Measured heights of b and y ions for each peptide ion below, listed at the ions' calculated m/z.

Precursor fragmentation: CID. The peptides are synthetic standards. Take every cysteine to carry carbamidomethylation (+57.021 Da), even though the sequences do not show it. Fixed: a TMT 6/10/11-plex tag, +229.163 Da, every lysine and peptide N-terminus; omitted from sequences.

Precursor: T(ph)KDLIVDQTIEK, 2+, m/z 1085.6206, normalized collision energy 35
376.28;21% "y(1)"
411.18;5% "b(1)"
505.32;20% "y(2)"
618.40;13% "y(3)"
701.90;4% "y(10)++"
719.45;11% "y(4)"
726.40;1% "b(8)++"
768.44;3% "b(2)"
776.92;1% "b(9)++"
833.47;4% "b(10)++"
847.51;100% "y(5)"
880.53;79% "y(11)++"
883.47;37% "b(3)"
897.99;49% "b(11)++"
962.54;31% "y(6)"
996.55;16% "b(4)"
1061.60;25% "y(7)"
1109.64;12% "b(5)"
1174.69;15% "y(8)"
1208.71;8% "b(6)"
1287.77;71% "y(9)"
1323.73;43% "b(7)"
1402.80;16% "y(10)"
1451.79;2% "b(8)"
1760.06;10% "y(11)"
1794.97;7% "b(11)"

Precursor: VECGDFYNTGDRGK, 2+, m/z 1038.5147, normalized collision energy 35
329.24;5% "b(1)"
376.28;4% "y(1)"
433.30;8% "y(2)"
458.28;14% "b(2)"
589.40;47% "y(3)"
618.31;5% "b(3)"
643.84;23% "y(9)++"
675.33;4% "b(4)"
701.35;1% "y(10)++"
704.43;2% "y(4)"
761.45;6% "y(5)"
790.36;100% "b(5)"
809.88;16% "y(12)++"
822.37;7% "b(12)++"
850.88;4% "b(13)++"
862.49;8% "y(6)"
874.40;6% "y(13)++"
937.43;10% "b(6)"
976.54;8% "y(7)"
1100.49;9% "b(7)"
1139.60;8% "y(8)"
1214.53;9% "b(8)"
1286.67;84% "y(9)"
1315.58;3% "b(9)"
1372.60;2% "b(10)"
1401.70;4% "y(10)"
1458.72;7% "y(11)"
1487.63;40% "b(11)"
1618.75;11% "y(12)"
1643.73;2% "b(12)"
1700.75;1% "b(13)"
1747.79;9% "y(13)"

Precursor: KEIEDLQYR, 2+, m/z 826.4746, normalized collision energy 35
338.18;2% "y(2)"
466.24;3% "y(3)"
479.80;2% "b(4)++"
537.32;22% "b(5)++"
579.32;100% "y(4)"
587.43;10% "b(1)"
593.86;5% "b(6)++"
657.89;24% "b(7)++"
694.35;16% "y(5)"
716.47;15% "b(2)"
739.42;13% "b(8)++"
829.55;3% "b(3)"
936.48;11% "y(7)"
958.60;15% "b(4)"
1065.52;8% "y(8)"
1073.62;99% "b(5)"
1186.71;4% "b(6)"
1314.77;6% "b(7)"
1477.83;7% "b(8)"

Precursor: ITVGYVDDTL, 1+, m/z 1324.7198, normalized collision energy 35
444.30;8% "b(2)"
543.37;13% "b(3)"
600.39;17% "b(4)"
763.46;30% "b(5)"
862.52;25% "b(6)"
977.55;62% "b(7)"
982.47;3% "y(9)"
1092.58;100% "b(8)"
1193.63;24% "b(9)"

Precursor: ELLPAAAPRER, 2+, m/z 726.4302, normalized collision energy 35
304.16;3% "y(2)"
359.21;27% "b(1)"
434.24;4% "y(8)++"
472.30;41% "b(2)"
490.79;2% "y(9)++"
547.33;25% "y(10)++"
557.32;17% "y(4)"
574.85;13% "b(9)++"
585.38;100% "b(3)"
628.35;7% "y(5)"
639.37;64% "b(10)++"
682.43;6% "b(4)"
699.39;10% "y(6)"
753.47;6% "b(5)"
770.43;3% "y(7)"
824.51;14% "b(6)"
867.48;79% "y(8)"
895.55;15% "b(7)"
980.56;13% "y(9)"
1093.65;13% "y(10)"
1148.70;6% "b(9)"
1277.74;41% "b(10)"

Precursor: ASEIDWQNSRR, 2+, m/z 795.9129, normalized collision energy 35
301.21;2% "b(1)"
388.24;1% "b(2)"
423.72;1% "y(6)++"
517.28;9% "b(3)"
602.30;1% "y(9)++"
630.37;5% "b(4)"
660.35;1% "y(5)"
708.86;10% "b(10)++"
745.39;100% "b(5)"
846.43;63% "y(6)"
931.47;2% "b(6)"
961.46;2% "y(7)"
1059.53;2% "b(7)"
1074.54;4% "y(8)"
1173.57;2% "b(8)"
1260.61;1% "b(9)"
1416.71;25% "b(10)"

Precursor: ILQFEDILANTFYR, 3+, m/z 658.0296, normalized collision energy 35
243.13;28% "y(3)++"
338.18;44% "y(2)"
343.25;17% "b(1)"
386.19;11% "y(6)++"
442.73;22% "y(7)++"
456.34;17% "b(2)"
485.25;39% "y(3)"
499.28;11% "y(8)++"
556.79;17% "y(9)++"
584.40;22% "b(3)"
586.30;50% "y(4)"
621.31;17% "y(10)++"
700.34;89% "y(5)"
731.47;11% "b(4)"
771.38;100% "y(6)"
860.51;11% "b(5)"
884.46;44% "y(7)"
975.53;44% "b(6)"
1088.62;33% "b(7)"

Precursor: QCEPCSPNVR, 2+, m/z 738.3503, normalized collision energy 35
274.19;1% "y(2)"
358.23;18% "b(1)"
485.28;13% "y(4)"
518.26;15% "b(2)"
572.32;9% "y(5)"
647.30;84% "b(3)"
732.35;1% "y(6)"
744.35;2% "b(4)"
829.40;100% "y(7)"
904.39;14% "b(5)"
958.44;11% "y(8)"
991.42;31% "b(6)"
1118.47;31% "y(9)"
1202.51;9% "b(8)"
1301.58;12% "b(9)"

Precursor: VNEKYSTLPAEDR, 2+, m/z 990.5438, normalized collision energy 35
290.15;10% "y(2)"
329.24;6% "b(1)"
419.19;10% "y(3)"
443.28;13% "b(2)"
444.72;10% "y(8)++"
526.26;6% "y(9)++"
572.32;42% "b(3)"
587.28;68% "y(5)"
590.34;10% "b(6)++"
640.87;19% "b(7)++"
697.41;26% "b(8)++"
700.36;35% "y(6)"
704.89;26% "y(10)++"
745.93;19% "b(9)++"
769.41;23% "y(11)++"
781.45;13% "b(10)++"
801.41;29% "y(7)"
826.43;35% "y(12)++"
845.97;19% "b(11)++"
888.44;48% "y(8)"
903.49;55% "b(12)++"
929.58;42% "b(4)"
1051.51;26% "y(9)"
1092.65;26% "b(5)"
1179.68;6% "b(6)"
1280.73;23% "b(7)"
1393.81;90% "b(8)"
1408.76;45% "y(10)"
1537.81;13% "y(11)"
1651.85;32% "y(12)"
1690.94;26% "b(11)"
1805.97;100% "b(12)"